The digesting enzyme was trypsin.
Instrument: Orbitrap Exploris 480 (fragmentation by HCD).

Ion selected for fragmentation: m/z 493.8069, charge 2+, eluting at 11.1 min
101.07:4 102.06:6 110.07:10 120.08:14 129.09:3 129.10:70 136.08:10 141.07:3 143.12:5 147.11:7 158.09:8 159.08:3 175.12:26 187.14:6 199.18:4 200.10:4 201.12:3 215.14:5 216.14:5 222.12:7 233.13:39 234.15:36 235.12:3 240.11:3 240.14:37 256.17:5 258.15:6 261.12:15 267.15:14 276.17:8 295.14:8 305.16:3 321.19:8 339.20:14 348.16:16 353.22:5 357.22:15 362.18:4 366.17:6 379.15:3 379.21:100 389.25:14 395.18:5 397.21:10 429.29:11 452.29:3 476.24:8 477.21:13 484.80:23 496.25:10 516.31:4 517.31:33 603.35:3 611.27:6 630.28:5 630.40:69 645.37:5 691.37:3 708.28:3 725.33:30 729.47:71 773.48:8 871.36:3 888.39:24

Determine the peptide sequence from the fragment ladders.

Neutral mass 985.599 Da (precursor m/z 493.8069, 2+).

y-ion ladder, read starting at the C-terminus, from H2O plus a proton (19.018):
y1 175.12: +156.10 = R
y2 276.17: +101.05 = T
y3 389.25: +113.08 = L/I
y4 517.31: +128.06 = Q
y5 630.40: +113.09 = L/I
y6 729.47: +99.07 = V
The whole peptide (MH+) lies 257.14 above the last y ion, matching maybe E + K, or R + T; order not shown

b series, read from the N-terminus, beginning at a proton (1.007):
b2 258.15: +257.14 = maybe E + K, or R + T; order not shown
b3 357.22: +99.07 = V

Together the steps give [257.14 Da]VLQLTR, with each open stretch written as its mass. L = Leu or Ile.

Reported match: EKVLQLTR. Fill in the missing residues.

- EK: calculated 257.138, observed 257.14
The peptide's calculated mass is 985.592 Da.

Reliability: high
Annotated peaks:
imm Q 101.07
a1+ 102.06
y1-NH3+ 158.09
y1+ 175.12
b2-H2O+ 240.14
b2+ 258.15
y2+ 276.17
b3-H2O+ 339.20
b3+ 357.22
y3+ 389.25
y7++ 429.29
b4-H2O+ 452.29
parent-H2O++ 484.80
y4+ 517.31
y5+ 630.40
y6+ 729.47